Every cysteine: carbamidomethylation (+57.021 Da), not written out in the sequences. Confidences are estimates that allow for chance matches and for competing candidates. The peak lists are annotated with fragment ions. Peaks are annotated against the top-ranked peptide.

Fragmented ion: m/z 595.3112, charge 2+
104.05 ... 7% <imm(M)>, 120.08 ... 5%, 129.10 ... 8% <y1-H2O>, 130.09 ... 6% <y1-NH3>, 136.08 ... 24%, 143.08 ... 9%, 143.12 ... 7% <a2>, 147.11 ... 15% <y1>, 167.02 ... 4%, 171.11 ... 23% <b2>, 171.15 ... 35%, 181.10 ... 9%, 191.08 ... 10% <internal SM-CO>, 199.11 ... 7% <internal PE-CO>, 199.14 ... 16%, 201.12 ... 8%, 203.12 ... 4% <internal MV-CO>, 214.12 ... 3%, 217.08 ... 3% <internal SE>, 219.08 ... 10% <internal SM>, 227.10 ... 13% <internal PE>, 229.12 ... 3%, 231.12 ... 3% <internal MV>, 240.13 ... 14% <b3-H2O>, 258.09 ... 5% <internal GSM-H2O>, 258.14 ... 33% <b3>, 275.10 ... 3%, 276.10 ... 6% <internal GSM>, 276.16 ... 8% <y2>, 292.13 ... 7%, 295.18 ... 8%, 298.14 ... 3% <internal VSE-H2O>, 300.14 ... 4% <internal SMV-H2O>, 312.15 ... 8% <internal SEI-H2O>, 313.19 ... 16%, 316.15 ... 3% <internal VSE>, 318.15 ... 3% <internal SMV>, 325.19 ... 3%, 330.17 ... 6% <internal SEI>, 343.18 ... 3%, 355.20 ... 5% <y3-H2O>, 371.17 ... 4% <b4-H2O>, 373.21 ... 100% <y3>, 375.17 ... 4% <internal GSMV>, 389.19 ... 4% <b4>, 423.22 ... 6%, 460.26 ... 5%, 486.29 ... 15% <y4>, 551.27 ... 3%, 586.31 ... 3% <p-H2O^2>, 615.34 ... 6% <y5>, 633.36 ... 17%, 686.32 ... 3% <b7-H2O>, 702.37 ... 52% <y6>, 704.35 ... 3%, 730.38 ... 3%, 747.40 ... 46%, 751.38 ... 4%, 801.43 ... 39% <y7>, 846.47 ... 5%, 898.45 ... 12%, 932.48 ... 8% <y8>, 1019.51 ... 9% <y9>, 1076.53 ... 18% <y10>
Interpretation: LGSMVSEIPEK
Reliability: confident
Modified residues: none | Calculated monoisotopic mass: 1188.6060 Da | Explained intensity: 65% | Bond coverage: 10 of 10

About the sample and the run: Material from Homo sapiens was analysed. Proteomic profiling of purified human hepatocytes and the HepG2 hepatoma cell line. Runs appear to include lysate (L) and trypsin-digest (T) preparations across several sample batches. Fragmented by HCD.